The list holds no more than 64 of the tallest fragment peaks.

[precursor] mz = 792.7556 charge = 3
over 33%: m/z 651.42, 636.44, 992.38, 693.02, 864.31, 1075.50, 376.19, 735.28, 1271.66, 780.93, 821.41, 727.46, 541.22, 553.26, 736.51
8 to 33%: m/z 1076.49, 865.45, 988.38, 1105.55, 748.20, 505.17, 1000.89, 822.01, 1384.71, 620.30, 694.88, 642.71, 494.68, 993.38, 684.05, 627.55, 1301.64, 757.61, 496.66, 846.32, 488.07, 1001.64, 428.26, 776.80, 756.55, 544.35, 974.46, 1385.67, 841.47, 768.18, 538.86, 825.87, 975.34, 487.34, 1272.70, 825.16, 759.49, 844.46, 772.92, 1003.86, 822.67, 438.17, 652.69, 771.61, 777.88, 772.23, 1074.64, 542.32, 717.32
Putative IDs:
1) (+229.16)-VVIWNM(+15.99)SPVLQEDDEK(+229.16) 99%
Formula: C100[13C]8H172N22[15N]2O33S; Precursor error: +0.1 ppm; Bonds covered: 13 of 15; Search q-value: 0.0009; Protein: Protein HIRA (HIRA, P54198); Taxon: Homo sapiens; Precursor neutral mass: 2375.245 Da
What each peak is: y9(2+) at 651.42 | b9(2+) at 636.44 | y6 at 992.38 | b10(2+) at 693.02 | y5 at 864.31 | b7 at 1075.50 | y1 at 376.19 | y4 at 735.28 | b9 at 1271.66 | b12(2+) at 821.41 | b4 at 727.46 | b3 at 541.22 | y7(2+) at 553.26 | b7 13C at 1076.49 | y5 13C at 865.45 | b6 at 988.38 | y7 at 1105.55 | y2 at 505.17 | b15(2+) at 1000.89 | b10 at 1384.71 | y3 at 620.30 | y10(2+) at 694.88 | y6 13C at 993.38 | b10-18(2+) at 684.05 | y9 at 1301.64 | y6(2+) at 496.66 | y5-18 at 846.32 | b2 at 428.26 | b10 13C at 1385.67 | b5 at 841.47 | y11(2+) at 768.18 | y12(2+) at 825.87 | b9 13C at 1272.70 | y11-18(2+) at 759.49 | b3 13C at 542.32 | y4-18 at 717.32

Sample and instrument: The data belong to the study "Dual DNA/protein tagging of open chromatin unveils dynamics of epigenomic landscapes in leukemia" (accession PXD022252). In terms of species, the sample is from Homo sapiens. Conditions of this sample: material: nuclear lysate; extract: streptavidin enrichment of biotin-tagged chromatin proteins. The peptides result from digestion with trypsin. The peptide ions were fragmented by CID; the mass spectrometer was LTQ Orbitrap. Fragment masses are of low resolution, good to about 0.5 m/z.